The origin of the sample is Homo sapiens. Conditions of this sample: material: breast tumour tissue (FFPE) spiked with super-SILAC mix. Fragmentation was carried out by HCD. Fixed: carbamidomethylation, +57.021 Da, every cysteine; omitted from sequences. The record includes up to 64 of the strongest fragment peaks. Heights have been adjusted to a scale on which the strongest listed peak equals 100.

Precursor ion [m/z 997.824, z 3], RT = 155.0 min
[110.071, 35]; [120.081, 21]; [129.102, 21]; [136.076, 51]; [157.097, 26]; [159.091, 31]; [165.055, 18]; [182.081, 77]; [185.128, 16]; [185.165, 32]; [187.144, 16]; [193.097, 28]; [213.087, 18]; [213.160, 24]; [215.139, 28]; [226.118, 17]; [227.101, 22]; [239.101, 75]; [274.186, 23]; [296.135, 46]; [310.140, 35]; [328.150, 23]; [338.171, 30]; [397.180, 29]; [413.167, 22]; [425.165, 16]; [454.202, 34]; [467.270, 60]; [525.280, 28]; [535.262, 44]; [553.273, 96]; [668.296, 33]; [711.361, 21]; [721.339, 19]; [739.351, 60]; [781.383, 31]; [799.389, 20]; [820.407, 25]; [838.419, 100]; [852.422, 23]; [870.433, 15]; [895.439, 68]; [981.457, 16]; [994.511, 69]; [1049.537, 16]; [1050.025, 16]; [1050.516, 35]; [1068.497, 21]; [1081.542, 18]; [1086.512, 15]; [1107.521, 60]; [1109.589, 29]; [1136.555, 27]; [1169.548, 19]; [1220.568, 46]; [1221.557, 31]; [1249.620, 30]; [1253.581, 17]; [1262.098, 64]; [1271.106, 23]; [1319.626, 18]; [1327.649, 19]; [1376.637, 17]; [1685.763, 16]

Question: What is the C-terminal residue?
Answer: The residue is tyrosine (Y).

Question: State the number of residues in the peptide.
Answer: 29 amino acid residues.

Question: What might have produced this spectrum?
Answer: GTHTGVWVGVSGSETSEALSRDPETLVGY (high, 99%)

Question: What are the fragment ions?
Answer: 838.419 is b8, 553.273 is b6, 182.081 is y1, 239.101 is y2, 994.511 is b10, 895.439 is b9, 1262.098 is b25-H2O++, 739.351 is b7, 1107.521 is b22++, 136.076 is Y immonium, 1220.568 is b24++, 296.135 is b3, 535.262 is b6-H2O, 110.071 is H immonium, 310.140 is int PET-H2O, 454.202 is b5, 185.165 is int LV-CO, 159.091 is W immonium, 338.171 is y3, 397.180 is b4, 525.280 is a6, 215.139 is int TL, 1136.555 is y10, 157.097 is int GV, 820.407 is b8-H2O, 213.160 is int LV, 328.150 is int PET, 1271.106 is b25++, 227.101 is int PE, 711.361 is a7, 1068.497 is y21-H2O++, 129.102 is int GV-CO, 1327.649 is b26++, 721.339 is b7-H2O, 1081.542 is b11, 213.087 is int DP, 187.144 is int TL-CO, 185.128 is int AL, 1049.537 is y9

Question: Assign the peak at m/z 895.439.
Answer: Ion: b9. m/z: 895.439. Corresponds to the first 9 residues (GTHTGVWVG), charge 1+.

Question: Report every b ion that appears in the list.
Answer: b3, b4, b5, b6, b7, b8, b9, b10, b11, b22, b24, b25 and b26.